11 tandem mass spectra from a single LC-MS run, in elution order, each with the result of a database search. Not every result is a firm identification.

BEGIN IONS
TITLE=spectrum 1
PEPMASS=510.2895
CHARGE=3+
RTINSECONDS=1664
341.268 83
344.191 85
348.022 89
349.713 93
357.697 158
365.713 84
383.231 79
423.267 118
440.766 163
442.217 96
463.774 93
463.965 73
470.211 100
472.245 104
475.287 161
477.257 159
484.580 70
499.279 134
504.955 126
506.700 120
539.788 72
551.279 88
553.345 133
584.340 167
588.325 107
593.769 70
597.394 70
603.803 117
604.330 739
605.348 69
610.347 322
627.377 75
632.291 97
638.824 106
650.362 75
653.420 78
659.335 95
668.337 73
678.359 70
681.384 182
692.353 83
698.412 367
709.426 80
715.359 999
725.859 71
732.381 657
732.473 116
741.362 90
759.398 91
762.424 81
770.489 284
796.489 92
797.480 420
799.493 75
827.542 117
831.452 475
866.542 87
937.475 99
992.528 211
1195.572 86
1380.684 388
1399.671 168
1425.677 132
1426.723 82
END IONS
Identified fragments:
475.287 y4
604.330 y5
732.381 y6
831.452 y7
698.412 b6
349.713 b6 2+
797.480 b7
584.340 b10 2+
344.191 y3-H2O
715.359 y6-NH3
357.697 y6-H2O 2+
553.345 b5-NH3
681.384 b6-NH3
Putative peptide: KKLEAQVQELQSK, probability 90%
Backbone bonds with an ion: 5 of 12
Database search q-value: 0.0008
Precursor neutral mass: 1527.847 Da

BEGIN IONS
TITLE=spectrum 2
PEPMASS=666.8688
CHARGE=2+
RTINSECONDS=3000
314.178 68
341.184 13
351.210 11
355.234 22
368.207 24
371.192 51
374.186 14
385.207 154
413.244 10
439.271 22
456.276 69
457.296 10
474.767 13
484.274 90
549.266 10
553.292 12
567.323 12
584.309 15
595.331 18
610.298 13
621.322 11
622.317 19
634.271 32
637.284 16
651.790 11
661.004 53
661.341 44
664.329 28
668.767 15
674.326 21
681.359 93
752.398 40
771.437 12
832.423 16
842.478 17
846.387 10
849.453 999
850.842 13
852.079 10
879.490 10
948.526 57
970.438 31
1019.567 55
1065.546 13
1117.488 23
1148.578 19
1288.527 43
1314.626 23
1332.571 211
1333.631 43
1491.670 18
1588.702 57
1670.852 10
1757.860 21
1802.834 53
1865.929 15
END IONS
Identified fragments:
584.309 y6
681.359 y7
341.184 y7 2+
752.398 y8
849.453 y9
948.526 y10
474.767 y10 2+
1019.567 y11
1148.578 y12
385.207 b4
484.274 b5
664.329 y7-NH3
832.423 y9-NH3
456.276 a5
Putative peptide: ALEAVPAPPASGPR, probability 90%
Backbone bonds with an ion: 7 of 13
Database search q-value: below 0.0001
Precursor neutral mass: 1331.723 Da

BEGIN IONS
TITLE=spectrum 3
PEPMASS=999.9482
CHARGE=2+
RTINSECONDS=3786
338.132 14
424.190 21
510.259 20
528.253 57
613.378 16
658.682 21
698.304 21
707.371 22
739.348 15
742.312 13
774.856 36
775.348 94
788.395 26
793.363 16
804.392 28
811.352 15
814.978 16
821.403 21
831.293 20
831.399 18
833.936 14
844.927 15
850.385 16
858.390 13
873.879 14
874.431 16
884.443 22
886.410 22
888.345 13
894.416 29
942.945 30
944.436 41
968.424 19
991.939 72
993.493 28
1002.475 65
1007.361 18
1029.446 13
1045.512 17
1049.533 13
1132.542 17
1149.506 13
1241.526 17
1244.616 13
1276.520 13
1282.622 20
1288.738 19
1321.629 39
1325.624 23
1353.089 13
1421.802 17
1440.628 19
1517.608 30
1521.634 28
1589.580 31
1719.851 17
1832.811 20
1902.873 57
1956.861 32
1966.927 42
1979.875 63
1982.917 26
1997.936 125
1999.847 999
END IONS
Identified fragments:
850.385 y7
774.856 y14 2+
831.399 y15 2+
944.436 y17 2+
338.132 b3
1149.506 b11
Putative peptide: [Gln->pyro-Glu]-QEPIPSDAAQEM[Oxidation]QELGEK, probability 60%
Precursor neutral mass: 1997.882 Da

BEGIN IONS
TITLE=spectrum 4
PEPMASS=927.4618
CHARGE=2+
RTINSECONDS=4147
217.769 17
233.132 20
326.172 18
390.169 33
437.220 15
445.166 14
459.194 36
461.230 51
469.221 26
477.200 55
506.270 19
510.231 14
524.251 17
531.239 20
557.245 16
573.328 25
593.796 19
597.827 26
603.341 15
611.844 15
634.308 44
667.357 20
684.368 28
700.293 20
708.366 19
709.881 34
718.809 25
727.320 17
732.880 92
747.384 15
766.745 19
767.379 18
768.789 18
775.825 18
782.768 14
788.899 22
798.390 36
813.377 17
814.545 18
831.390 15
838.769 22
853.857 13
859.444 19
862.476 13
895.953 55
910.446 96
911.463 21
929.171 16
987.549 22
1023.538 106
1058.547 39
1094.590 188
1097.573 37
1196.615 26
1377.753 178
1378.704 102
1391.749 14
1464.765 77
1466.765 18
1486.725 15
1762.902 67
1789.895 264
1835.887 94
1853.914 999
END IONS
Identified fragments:
634.308 y5
910.446 y7
1023.538 y8
1094.590 y9
1377.753 y12
1464.765 y13
732.880 y13 2+
390.169 b3
477.200 b4
831.390 b8
788.899 y14-NH3 2+
326.172 b3-CH4SO
459.194 b4-H2O
813.377 b8-H2O
233.132 a2
1853.914 parent
Putative peptide: M[Oxidation]LESPSVAIYIKDESR, probability 90%
Backbone bonds with an ion: 6 of 15
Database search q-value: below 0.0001
Precursor neutral mass: 1852.909 Da

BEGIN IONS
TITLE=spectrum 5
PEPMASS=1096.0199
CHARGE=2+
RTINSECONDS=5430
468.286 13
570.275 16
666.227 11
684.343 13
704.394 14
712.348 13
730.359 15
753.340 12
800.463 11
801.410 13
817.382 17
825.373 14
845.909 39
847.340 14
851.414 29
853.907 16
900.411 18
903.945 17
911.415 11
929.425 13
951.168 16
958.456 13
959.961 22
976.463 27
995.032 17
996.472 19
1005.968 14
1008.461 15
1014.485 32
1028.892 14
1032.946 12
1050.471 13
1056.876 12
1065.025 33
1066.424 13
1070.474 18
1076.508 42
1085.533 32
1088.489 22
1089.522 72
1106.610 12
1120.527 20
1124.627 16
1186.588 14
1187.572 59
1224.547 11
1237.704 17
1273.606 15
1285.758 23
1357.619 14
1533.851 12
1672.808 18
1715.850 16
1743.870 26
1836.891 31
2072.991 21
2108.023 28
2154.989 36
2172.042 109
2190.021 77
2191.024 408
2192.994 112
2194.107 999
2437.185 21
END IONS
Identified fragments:
704.394 y6
851.414 y7
1014.485 y8
1085.533 y9
1186.588 y10
1273.606 y11
730.359 b7
817.382 b8
996.472 y8-H2O
1357.619 y12-NH3
468.286 b5-H2O
712.348 b7-H2O
1088.489 b11-H2O
2191.024 parent
Putative peptide: VTITADESTSTAYM[Oxidation]ELSSLR, probability 90%
Backbone bonds with an ion: 8 of 19
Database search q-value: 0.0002
Precursor neutral mass: 2190.025 Da

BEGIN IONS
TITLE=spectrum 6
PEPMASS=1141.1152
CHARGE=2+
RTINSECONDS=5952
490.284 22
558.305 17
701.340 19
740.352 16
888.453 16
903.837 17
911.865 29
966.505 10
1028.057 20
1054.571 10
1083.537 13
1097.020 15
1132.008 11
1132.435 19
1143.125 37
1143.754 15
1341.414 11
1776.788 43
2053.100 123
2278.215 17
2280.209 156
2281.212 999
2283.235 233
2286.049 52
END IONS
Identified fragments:
490.284 y4
2053.100 y18
740.352 b7
966.505 b9
Putative peptide: DLPPDTTLLDLQNNKITEIK, probability 60%
Precursor neutral mass: 2280.216 Da

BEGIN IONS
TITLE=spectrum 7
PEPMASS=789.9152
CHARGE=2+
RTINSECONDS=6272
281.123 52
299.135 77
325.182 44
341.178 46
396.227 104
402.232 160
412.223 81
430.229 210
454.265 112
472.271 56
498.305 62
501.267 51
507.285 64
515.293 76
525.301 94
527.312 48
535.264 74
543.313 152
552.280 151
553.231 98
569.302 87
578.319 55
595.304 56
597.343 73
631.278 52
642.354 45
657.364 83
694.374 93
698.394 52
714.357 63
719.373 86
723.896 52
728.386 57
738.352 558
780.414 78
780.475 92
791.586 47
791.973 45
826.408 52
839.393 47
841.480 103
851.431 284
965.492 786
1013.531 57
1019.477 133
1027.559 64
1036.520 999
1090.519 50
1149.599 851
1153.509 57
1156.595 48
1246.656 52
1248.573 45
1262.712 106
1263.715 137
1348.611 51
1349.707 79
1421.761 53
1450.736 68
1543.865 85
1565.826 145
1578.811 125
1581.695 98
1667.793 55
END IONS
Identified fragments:
552.280 y4
738.352 y5
851.431 y6
965.492 y7
1036.520 y8
1149.599 y9
1262.712 y10
1349.707 y11
430.229 b5
543.313 b6
728.386 b8
841.480 b9
1027.559 b10
1019.477 y8-NH3
299.135 b4-H2O
412.223 b5-H2O
525.301 b6-H2O
402.232 a5
1263.715 y10 M+1
Putative peptide: AASSLLANLWQYNK, probability 99%
Backbone bonds with an ion: 8 of 13
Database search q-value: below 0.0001
Precursor neutral mass: 1577.816 Da

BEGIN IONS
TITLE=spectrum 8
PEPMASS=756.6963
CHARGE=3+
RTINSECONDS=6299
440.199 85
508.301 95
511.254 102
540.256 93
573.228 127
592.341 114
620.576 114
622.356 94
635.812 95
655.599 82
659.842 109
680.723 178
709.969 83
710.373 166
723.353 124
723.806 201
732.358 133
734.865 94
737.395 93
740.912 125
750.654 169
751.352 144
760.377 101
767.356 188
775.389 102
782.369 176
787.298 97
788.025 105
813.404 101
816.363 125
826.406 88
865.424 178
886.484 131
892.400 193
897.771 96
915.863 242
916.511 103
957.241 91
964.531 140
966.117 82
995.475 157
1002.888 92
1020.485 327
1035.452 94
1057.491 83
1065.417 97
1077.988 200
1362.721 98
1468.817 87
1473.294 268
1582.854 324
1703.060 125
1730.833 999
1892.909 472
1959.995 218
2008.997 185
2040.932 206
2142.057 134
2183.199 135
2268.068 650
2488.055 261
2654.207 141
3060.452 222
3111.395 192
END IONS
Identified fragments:
964.531 y8
865.424 y14 2+
1892.909 y15
1020.485 y16 2+
1077.988 y17 2+
2268.068 parent
Putative peptide: IDFYFDENPYFENKVLSK, probability 90%
Backbone bonds with an ion: 5 of 17
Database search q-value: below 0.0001
Precursor neutral mass: 2267.067 Da

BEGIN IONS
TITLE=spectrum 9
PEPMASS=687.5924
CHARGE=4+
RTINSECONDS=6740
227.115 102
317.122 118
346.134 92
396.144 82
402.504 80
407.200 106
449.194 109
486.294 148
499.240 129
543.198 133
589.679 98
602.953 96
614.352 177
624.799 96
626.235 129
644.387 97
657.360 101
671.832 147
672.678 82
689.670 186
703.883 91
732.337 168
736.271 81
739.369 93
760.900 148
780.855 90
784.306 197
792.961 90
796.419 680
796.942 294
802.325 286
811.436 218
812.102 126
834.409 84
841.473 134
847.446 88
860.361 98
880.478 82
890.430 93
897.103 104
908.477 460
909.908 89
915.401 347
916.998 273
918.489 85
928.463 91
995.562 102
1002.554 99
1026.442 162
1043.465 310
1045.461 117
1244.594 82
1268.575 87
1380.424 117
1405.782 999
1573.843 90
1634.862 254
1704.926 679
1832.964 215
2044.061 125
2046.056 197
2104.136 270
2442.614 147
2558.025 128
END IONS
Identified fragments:
486.294 y5
1405.782 y13
796.419 y14 2+
1704.926 y15
1832.964 y16
916.998 y16 2+
2104.136 y19
543.198 b6
802.325 b9
915.401 b10
1043.465 b11
1573.843 y14-H2O
908.477 y16-NH3 2+
396.144 b5-H2O
626.235 b7-H2O
784.306 b9-H2O
1026.442 b11-NH3
Putative peptide: GGSDPETTGIQIWSEVFTVEKPGGKK, probability 90%
Backbone bonds with an ion: 8 of 25
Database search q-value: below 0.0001
Precursor neutral mass: 2746.340 Da

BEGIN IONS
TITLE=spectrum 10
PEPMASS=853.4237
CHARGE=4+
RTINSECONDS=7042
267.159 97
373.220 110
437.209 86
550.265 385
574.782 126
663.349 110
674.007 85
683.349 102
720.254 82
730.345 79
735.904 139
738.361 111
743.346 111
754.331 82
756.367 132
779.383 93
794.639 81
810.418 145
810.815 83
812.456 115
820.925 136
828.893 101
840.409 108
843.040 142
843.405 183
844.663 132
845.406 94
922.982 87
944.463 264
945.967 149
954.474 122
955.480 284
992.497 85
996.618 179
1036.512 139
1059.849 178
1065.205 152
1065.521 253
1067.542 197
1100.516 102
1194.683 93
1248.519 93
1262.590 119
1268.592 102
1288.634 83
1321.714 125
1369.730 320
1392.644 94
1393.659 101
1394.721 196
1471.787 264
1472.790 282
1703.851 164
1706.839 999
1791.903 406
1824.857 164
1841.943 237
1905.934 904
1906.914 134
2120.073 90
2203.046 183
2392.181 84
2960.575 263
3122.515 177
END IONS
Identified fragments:
1369.730 y13
735.904 y14 2+
1791.903 y17
1905.934 y18
1067.542 y20 2+
2392.181 y22
954.474 y26 3+
550.265 b5
663.349 b6
1392.644 b12
810.418 b14 2+
1706.839 b15
1841.943 y18-CH4SO
944.463 y18-H2O 2+
845.406 b15-NH3 2+
1393.659 b12 M+1
Putative peptide: AFAM[Oxidation]IIDKLEEDINSSM[Oxidation]TNSTAASRPPVTLR, probability 90%
Backbone bonds with an ion: 10 of 30
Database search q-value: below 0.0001
Precursor neutral mass: 3409.666 Da

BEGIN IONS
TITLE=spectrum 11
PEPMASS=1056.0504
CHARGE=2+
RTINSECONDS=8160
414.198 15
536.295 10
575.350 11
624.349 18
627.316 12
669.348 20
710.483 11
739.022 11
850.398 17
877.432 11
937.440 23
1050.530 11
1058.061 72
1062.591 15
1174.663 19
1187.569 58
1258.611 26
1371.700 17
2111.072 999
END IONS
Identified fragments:
850.398 y8
937.440 y9
1050.530 y10
1187.569 y11
1258.611 y12
1371.700 y13
414.198 b5
669.348 b8
1174.663 b13
2111.072 parent
Putative peptide: GAVDALAAALAHISGASSFEPR, probability 90%
Backbone bonds with an ion: 8 of 21
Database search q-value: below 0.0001
Precursor neutral mass: 2110.086 Da

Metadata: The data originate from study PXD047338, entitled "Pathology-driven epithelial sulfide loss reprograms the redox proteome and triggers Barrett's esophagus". Sample source (organism): Homo sapiens. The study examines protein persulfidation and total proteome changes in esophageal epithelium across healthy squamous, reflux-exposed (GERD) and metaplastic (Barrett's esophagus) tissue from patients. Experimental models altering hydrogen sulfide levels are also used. Digestion: trypsin. Instrument of acquisition: timsTOF Pro 2.